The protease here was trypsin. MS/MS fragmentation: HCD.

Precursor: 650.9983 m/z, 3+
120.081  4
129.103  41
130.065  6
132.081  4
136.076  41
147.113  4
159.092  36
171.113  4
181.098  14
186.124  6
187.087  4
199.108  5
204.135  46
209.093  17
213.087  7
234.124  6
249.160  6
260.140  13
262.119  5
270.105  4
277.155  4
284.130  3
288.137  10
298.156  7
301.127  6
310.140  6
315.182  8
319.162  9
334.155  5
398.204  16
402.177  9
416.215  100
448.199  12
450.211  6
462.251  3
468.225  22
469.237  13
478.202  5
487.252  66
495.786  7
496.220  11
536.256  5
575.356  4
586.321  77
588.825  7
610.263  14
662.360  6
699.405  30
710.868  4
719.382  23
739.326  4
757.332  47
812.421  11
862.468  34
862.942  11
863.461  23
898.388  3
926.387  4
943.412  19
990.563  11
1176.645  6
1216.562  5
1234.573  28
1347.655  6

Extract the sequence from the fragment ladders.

At charge 3+, a precursor m/z of 650.9983 gives a neutral mass of 1949.973 Da.

y-ion series, C-terminus onward, starting at 19.018 (water plus a proton):
y1 147.113: +128.095 = K
y2 204.135: +57.022 = G
y3 319.162: +115.027 = D
y4 416.215: +97.053 = P
y5 487.252: +71.037 = A
y6 586.321: +99.069 = V
y7 699.405: +113.084 = L/I
y8 862.468: +163.063 = Y
y9 990.563: +128.095 = K
y10 1176.645: +186.082 = W
Whole peptide (MH+) minus the last y ion: 774.34 = unidentified residues

These steps get as far as [774.34 Da]WKYLVAPDGK, leaving the gaps open. Mass does not tell L from I, so L stands for either.

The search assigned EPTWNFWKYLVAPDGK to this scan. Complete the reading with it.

The gap of 774.34 is EPTWNF, calculated 774.334.
Total: 1949.968 Da calculated, 1949.973 Da from the precursor.

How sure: confident, 99%
Fragment matches:
- y4, 416.22
- y6, 586.32
- y5, 487.25
- b6-H2O, 757.33
- y2, 204.14
- imm Y, 136.08
- y1-H2O, 129.10
- imm W, 159.09
- y8, 862.47
- y7, 699.41
- b9-H2O, 1234.57
- y12++, 719.38
- b7-H2O, 943.41
- b2-H2O, 209.09
- y4-H2O, 398.20
- b5-H2O, 610.26
- y5-H2O, 469.24
- int(TW-CO), 260.14
- int(WNF), 448.20
- y14++, 862.94
- y13++, 812.42
- y9, 990.56
- b4-H2O, 496.22
- int(TW), 288.14
- y3, 319.16
- int(TWN), 402.18
- int(WK), 315.18
- int(PD), 213.09
- y9++, 495.79
- y10++, 588.83
- int(YL-CO), 249.16
- b3-H2O, 310.14
- b10-H2O, 1347.66
- y11++, 662.36
- int(NF-CO), 234.12
- y10, 1176.65
- y2-H2O, 186.12
- int(FW), 334.16
- int(NF), 262.12
- a2, 199.11
- b8-H2O++, 536.26
- int(YL), 277.16
- imm F, 120.08
- y12-NH3++, 710.87
- int(VA), 171.11
- y1, 147.11
- int(FWK), 462.25